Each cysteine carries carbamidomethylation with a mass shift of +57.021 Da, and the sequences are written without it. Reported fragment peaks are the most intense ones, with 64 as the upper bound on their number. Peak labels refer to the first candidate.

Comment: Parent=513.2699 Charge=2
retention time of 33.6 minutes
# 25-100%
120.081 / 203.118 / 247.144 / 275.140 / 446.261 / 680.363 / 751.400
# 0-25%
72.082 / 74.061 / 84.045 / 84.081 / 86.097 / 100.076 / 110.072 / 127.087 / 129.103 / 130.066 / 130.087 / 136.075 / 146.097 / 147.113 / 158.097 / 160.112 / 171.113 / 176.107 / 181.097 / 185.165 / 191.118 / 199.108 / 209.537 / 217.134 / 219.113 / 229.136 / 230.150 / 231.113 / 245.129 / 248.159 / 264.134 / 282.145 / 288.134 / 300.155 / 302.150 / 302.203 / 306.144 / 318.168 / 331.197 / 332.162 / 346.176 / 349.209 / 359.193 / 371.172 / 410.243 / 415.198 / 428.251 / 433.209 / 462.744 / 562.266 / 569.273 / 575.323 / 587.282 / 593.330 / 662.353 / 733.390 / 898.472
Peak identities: 74.06 -> Imm-T | 84.08 -> Imm-K-17 | 100.08 -> a1 | 120.08 -> Imm-F | 129.10 -> y1-18 | 130.09 -> y1-17 | 147.11 -> y1 | 171.11 -> int PT-28 | 181.10 -> int PT-18 | 191.12 -> int FA-28 | 199.11 -> int PT | 217.13 -> int FP-28 | 219.11 -> int FA | 230.15 -> y2-18 | 245.13 -> int FP | 247.14 -> a2 | 248.16 -> y2 | 275.14 -> b2 | 282.15 -> int PTT-18 | 288.13 -> int FAS-18 | 300.16 -> int PTT | 306.14 -> int FAS | 331.20 -> y3-18 | 332.16 -> int SFP | 346.18 -> b3 | 349.21 -> y3 | 415.20 -> b4-18 | 428.25 -> y4-18 | 433.21 -> b4 | 446.26 -> y4 | 562.27 -> b5-18 | 575.32 -> y5-18 | 593.33 -> y5 | 662.35 -> y6-18 | 680.36 -> y6 | 733.39 -> y7-18 | 751.40 -> y7 | 898.47 -> y8
Ranking:
1. (+26.02)-TFASFPTTK: 0.85
Modifications: an acetaldehyde adduct on the N-terminus
Explained intensity: 75%
Bond coverage: 8 of 8
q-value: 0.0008
Neutral mass: 1024.525 Da
Residues the ladder does not order: none

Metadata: Source species: Ursus arctos arctos. Experimental condition: material: blood plasma (EDTA); extract: 50K MWCO filter permeate. Digestion: trypsin. Setup: Q Exactive HF, HCD.